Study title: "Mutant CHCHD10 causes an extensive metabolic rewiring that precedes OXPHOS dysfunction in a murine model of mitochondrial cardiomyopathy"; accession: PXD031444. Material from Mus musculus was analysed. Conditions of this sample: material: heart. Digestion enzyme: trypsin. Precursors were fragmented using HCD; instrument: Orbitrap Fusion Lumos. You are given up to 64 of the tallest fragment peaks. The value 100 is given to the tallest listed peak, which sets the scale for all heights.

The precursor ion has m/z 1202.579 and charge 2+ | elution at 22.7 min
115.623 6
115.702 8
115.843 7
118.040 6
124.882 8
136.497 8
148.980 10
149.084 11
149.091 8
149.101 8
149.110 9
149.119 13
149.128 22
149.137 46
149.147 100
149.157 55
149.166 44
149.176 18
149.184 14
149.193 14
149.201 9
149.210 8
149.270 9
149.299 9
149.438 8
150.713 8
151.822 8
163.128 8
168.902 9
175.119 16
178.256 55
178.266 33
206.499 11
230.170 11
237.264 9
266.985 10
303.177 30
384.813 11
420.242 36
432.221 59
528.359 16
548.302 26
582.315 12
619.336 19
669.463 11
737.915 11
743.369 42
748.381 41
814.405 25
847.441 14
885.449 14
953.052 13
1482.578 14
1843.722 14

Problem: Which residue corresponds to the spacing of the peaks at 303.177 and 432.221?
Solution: For a gap of 129.044, the match is glutamate (E), with residue mass 129.043.

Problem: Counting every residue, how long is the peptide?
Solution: A total of 19 residues.

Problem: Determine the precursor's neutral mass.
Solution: Computed: 2403.143 Da. Method: (m/z − 1.00728) × 2.

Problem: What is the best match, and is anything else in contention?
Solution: [TMTpro]-DQAEVC[Carbamidomethyl]QQQQAAPVDEAGR
Probability: 0.99

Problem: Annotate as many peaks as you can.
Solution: 175.12 -> y_1; 303.18 -> y_3; 420.24 -> b_1; 432.22 -> y_4; 548.30 -> b_2; 619.34 -> b_3; 743.37 -> y_7; 748.38 -> b_4; 814.41 -> y_8; 847.44 -> b_5; 885.45 -> y_9

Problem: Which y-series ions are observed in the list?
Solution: y1, y3, y4, y7, y8 and y9.

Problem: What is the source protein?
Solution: Spectrin alpha chain, erythrocytic 1 (Spta1, P08032), residues 958 to 976.